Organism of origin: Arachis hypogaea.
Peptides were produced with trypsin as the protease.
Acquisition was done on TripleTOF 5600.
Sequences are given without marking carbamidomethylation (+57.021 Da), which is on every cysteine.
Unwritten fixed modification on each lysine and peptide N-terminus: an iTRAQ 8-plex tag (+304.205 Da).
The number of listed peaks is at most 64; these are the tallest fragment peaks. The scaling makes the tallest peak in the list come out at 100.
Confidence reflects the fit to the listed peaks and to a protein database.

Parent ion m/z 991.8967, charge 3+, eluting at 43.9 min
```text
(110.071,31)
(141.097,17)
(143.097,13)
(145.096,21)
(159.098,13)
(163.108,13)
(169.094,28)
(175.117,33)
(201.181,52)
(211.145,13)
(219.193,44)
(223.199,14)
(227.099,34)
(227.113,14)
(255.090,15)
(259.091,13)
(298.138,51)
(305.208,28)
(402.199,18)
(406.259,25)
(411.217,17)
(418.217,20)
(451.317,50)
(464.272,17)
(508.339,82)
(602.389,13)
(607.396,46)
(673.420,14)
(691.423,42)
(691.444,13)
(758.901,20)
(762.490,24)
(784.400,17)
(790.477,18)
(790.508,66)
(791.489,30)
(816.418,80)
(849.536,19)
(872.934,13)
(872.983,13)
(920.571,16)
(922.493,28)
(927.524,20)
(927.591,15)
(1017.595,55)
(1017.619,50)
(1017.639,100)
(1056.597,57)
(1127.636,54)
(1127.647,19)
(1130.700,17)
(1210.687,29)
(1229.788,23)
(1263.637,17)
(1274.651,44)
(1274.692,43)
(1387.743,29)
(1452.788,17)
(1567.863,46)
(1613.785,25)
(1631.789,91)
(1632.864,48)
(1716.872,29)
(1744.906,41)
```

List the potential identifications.
TLTAVHEAM[Oxidation]LEDIVLPAEIVGK
Match probability: 99%

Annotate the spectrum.
immonium H (110.07) | internal-LP (211.15) | internal-PAE (298.14) | b1 (406.26) | y1 (451.32) | y2 (508.34) | b3-H2O (602.39) | b4-H2O (673.42) | b4 (691.42) | b11^2 (758.90) | b5 (790.51) | b12^2 (816.42) | y5 (849.54) | y6 (920.57) | b14^2 (922.49) | y7 (1017.62) | b7 (1056.60) | b8 (1127.64) | y8 (1130.70) | y9 (1229.79) | b10 (1387.74) | b12-H2O (1613.79) | b13 (1744.91)

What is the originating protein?
40S ribosomal protein S7 (Ahy_B05g075091, A0A444Z0F7), residues 173 to 194; number of other genes with the same peptide: 2.